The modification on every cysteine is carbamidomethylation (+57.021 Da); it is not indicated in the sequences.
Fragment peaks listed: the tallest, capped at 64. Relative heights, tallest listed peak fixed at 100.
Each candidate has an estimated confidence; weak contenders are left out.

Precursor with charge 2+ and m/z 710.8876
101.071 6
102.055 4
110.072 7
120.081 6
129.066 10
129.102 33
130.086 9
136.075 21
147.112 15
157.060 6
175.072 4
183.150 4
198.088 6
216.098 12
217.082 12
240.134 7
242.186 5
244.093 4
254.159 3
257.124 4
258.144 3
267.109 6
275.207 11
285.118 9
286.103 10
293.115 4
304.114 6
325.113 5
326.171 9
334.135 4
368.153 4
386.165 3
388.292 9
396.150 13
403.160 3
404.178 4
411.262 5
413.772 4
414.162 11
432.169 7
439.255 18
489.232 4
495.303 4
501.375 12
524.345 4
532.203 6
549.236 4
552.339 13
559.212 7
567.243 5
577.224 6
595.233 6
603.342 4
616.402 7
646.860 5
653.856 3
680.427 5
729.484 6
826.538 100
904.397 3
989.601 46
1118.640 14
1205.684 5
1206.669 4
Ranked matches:
#1 AGSSEYPIDILKK | 99%
PTMs: none
Chemical formula: C64H105N15O21
Calculated mass: 1419.7609 Da
Error: -0.2 ppm
Share of listed intensity explained: 80%
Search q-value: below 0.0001
From protein: Oligopeptidase F (BATR1942_03410, A0ABM5LV82)
Organism: Bacillus atrophaeus
Peak identities:
101.071 6 a(2)+
102.055 4 immonium E
110.072 7 unknown
120.081 6 unknown
129.066 10 b(2)+
129.102 33 y(1)-H2O+
130.086 9 y(1)-NH3+
136.075 21 immonium Y
147.112 15 y(1)+
157.060 6 int(SS-H2O)
175.072 4 int(SS)
183.150 4 unknown
198.088 6 b(3)-H2O+
216.098 12 b(3)+
217.082 12 int(SE)
240.134 7 unknown
242.186 5 int(LK)
244.093 4 unknown
254.159 3 unknown
257.124 4 unknown
258.144 3 unknown
267.109 6 unknown
275.207 11 y(2)+
285.118 9 b(4)-H2O+
286.103 10 int(SSE-H2O)
293.115 4 int(EY)
304.114 6 int(SSE)
325.113 5 unknown
326.171 9 int(PID)
334.135 4 unknown
368.153 4 unknown
386.165 3 unknown
388.292 9 y(3)+
396.150 13 unknown
403.160 3 unknown
404.178 4 a(5)+
411.262 5 unknown
413.772 4 y(7)++
414.162 11 b(5)-H2O+
432.169 7 b(5)+
439.255 18 int(PIDI)
489.232 4 int(YPID)
495.303 4 y(8)++
501.375 12 y(4)+
524.345 4 unknown
532.203 6 unknown
549.236 4 unknown
552.339 13 int(PIDIL)
559.212 7 unknown
567.243 5 a(6)+
577.224 6 b(6)-H2O+
595.233 6 b(6)+
603.342 4 y(10)++
616.402 7 y(5)+
646.860 5 y(11)++
653.856 3 unknown
680.427 5 unknown
729.484 6 y(6)+
826.538 100 y(7)+
904.397 3 unknown
989.601 46 y(8)+
1118.640 14 y(9)+
1205.684 5 y(10)+
1206.669 4 unknown

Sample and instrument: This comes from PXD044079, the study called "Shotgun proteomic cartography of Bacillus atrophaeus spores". The material is from Bacillus atrophaeus ATCC 9372. The sample: strain: ATCC 9372; material: spores; extract: SDS-PAGE single band, trypsin digest. The digestion used trypsin. Which instrument? Q Exactive HF.